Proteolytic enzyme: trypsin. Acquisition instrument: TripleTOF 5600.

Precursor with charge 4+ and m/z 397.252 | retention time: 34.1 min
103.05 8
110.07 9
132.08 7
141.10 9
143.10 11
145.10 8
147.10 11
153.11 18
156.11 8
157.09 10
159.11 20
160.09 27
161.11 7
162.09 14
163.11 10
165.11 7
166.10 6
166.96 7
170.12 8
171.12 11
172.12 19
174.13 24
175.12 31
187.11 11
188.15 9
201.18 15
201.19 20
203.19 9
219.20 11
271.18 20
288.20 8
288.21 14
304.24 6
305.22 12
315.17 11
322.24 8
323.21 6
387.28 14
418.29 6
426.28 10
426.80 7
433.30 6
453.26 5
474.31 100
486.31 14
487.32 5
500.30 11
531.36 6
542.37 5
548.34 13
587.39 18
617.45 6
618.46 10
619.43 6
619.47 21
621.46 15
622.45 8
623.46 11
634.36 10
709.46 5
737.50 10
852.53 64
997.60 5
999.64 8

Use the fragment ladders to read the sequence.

The precursor at m/z 397.252, charge 4+, has a neutral mass of 1584.979 Da.

y ladder from the C-terminus, baseline water + proton = 19.018:
y1 175.12: +156.10 = R
y2 288.21: +113.09 = L/I
y3 387.28: +99.07 = V
y4 474.31: +87.03 = S
y5 587.39: +113.08 = L/I
MH+ exceeds the last y ion by 998.60, corresponding to unidentified residues

Start at 1.007 (a proton) and follow the b series from the N-terminus:
b1 737.50: +736.49 = K(+304.21) with the terminal +304.21
b2 852.53: +115.03 = D

Across the two ladders, b 852.53 to the complement of y 587.39: 147.07 = F

With a calculated mass of 1584.981 Da, (itraq8)-K(itraq8)DFISVLR is the matched peptide. The ladders do not distinguish L from I.

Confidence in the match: 0.99
Ions assigned:
175.12	y1
271.18	y2-NH3
288.21	y2
387.28	y3
474.31	y4
500.30	b3^2
548.34	b4-NH3^2
587.39	y5
737.50	b1
852.53	b2